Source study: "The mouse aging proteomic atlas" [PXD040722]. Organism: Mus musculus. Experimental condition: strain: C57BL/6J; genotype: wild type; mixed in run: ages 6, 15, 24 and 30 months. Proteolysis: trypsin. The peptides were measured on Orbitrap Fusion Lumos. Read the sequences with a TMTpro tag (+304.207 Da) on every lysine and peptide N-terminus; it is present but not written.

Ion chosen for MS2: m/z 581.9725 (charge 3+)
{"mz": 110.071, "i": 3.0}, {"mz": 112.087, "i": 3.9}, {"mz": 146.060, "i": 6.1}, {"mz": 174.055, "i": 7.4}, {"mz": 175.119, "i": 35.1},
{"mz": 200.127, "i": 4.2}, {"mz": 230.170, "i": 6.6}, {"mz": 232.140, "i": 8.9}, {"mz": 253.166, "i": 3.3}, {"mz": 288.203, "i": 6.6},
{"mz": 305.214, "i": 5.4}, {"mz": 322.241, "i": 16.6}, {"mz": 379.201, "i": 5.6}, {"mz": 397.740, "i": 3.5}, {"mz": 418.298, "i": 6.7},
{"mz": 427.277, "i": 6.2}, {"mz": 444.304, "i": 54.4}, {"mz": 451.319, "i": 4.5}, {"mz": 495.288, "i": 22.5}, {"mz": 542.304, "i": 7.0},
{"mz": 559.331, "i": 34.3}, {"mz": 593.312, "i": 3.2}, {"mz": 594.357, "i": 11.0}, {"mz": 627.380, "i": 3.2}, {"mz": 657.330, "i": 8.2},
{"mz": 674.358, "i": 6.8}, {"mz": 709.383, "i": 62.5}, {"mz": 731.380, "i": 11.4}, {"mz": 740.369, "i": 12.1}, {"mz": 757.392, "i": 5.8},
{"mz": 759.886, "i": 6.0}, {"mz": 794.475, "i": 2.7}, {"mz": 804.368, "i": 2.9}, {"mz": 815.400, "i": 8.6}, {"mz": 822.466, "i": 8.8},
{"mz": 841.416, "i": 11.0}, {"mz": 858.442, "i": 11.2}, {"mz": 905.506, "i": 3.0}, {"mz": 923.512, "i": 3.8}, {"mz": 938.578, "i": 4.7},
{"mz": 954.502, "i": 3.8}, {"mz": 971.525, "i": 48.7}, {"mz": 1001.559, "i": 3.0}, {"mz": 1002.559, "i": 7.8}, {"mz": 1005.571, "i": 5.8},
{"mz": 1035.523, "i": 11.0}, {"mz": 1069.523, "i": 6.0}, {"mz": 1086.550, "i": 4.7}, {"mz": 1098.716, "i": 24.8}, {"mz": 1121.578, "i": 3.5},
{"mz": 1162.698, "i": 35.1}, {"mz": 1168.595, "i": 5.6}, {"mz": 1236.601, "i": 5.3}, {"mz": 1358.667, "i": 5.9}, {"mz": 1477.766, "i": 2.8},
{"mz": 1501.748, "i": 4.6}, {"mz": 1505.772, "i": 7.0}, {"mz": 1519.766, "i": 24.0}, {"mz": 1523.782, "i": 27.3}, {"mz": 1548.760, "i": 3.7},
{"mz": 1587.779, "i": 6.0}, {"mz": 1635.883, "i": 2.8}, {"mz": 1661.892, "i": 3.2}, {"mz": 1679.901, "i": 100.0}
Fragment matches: 175.119 [y1] | 444.304 [y3] | 559.331 [y4] | 674.358 [y5] | 1035.523 [y8] | 495.288 [b1] | 594.357 [b2] | 709.383 [b3] | 822.466 [b4] | 923.512 [b5] | 427.277 [y3-NH3] | 542.304 [y4-NH3] | 657.330 [y5-NH3] | 757.392 [y6-CH4SO] | 804.368 [y6-NH3] | 858.442 [y7-CH4SO] | 971.525 [y8-CH4SO] | 1086.550 [y9-CH4SO] | 905.506 [b5-H2O] | 1121.578 [b7-CH4SO] | 1236.601 [b8-CH4SO] | 794.475 [a4] | 112.087 [Imm-R-NH3] | 305.214 [intact tag]
Candidate: W(+3.99)VDLTM(+15.99)DDIRR (90%)
Mods: oxidation to kynurenine on W1 and oxidation on M6; Molecular formula: C68[13C]7H123N19[15N]2O24S; Matched intensity: 47%; Bond coverage: 9 of 10; Taxon: Mus musculus; Precursor neutral mass: 1742.896 Da; Order not shown by the fragments: I9-R10